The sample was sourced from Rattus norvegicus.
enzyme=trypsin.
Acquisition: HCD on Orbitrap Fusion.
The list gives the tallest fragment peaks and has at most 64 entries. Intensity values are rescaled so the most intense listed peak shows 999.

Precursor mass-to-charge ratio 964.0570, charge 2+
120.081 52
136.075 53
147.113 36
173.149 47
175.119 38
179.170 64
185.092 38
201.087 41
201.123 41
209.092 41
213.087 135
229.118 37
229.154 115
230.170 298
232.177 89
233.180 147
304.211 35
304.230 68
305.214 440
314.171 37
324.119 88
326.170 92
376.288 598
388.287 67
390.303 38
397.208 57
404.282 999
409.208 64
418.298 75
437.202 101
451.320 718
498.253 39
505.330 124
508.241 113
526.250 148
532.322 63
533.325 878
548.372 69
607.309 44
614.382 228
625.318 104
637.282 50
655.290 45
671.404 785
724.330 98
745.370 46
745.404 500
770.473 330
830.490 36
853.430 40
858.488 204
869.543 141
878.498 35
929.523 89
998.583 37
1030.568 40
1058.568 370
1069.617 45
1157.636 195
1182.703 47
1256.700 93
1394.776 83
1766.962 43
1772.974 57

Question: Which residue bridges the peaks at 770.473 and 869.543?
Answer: The spacing comes out at 99.070. That corresponds to valine (V), residue mass 99.068.

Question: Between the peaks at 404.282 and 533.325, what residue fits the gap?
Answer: It works out to 129.043, which fits glutamate (E) (residue mass 129.043).

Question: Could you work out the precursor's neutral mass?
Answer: The expression (m/z − 1.00728) × 2 evaluates to 1926.099 Da.

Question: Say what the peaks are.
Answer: 404.282 is b1, 533.325 is b2, 671.404 is y3, 451.320 is y1, 376.288 is a1, 745.404 is b4, 305.214 is cleaved tag, 1058.568 is b7, 770.473 is y4, 614.382 is y2, 858.488 is b5, 1157.636 is b8, 526.250 is int(PDLAE), 869.543 is y5, 213.087 is int(PD), 505.330 is a2, 625.318 is int(PDLAEV), 1256.700 is b9, 326.170 is int(PDL), 929.523 is b6, 1394.776 is y10, 397.208 is int(PDLA), 136.075 is imm(Y), 1182.703 is y8, 1069.617 is y7, 201.087 is int(AE), 201.123 is int(DL-CO), 1030.568 is a7, 185.092 is int(PD-CO), 998.583 is y6, 229.118 is int(DL), 314.171 is int(LAE), 830.490 is a5

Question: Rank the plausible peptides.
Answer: [+304.2071]-VEPDLAEVVGYK[+304.2071]
Confidence: 0.99
Other candidates: -